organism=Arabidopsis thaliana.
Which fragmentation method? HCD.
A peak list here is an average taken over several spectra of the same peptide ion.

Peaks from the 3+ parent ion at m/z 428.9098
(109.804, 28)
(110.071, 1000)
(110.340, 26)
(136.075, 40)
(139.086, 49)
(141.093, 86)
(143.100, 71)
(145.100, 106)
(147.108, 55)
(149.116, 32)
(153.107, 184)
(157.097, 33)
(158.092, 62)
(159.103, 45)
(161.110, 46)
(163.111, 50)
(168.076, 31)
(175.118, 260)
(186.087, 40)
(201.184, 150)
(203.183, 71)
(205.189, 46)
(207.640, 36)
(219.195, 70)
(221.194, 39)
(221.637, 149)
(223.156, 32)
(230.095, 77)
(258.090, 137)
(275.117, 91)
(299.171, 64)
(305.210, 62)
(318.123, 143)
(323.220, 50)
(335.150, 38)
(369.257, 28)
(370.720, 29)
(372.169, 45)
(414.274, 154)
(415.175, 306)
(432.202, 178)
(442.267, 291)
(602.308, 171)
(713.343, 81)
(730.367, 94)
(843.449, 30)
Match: [iTRAQ8plex]-HIQGLPC[Carbamidomethyl]R (confident, 99%)
Calculated monoisotopic mass: 1283.7075 Da
Explained intensity: 69%
Cleavages seen: 7 of 7
From protein: Small ribosomal subunit protein uS13c (RPS13, P42732)
Location: 136-143
Fragment annotation: {"imm(H)": 110.07, "y1-NH3": 158.09, "y2++": 168.08, "y1": 175.12, "internal-QG": 186.09, "b1++": 221.64, "internal-PC[Carbamidomethyl]-CO": 230.10, "internal-PC[Carbamidomethyl]": 258.09, "internal-IQG": 299.17, "whole tag": 305.21, "y2-NH3": 318.12, "y2": 335.15, "b4++": 370.72, "a1": 414.27, "y3-NH3": 415.18, "y3": 432.20, "b1": 442.27, "y5": 602.31, "y6-NH3": 713.34, "y6": 730.37, "y7": 843.45}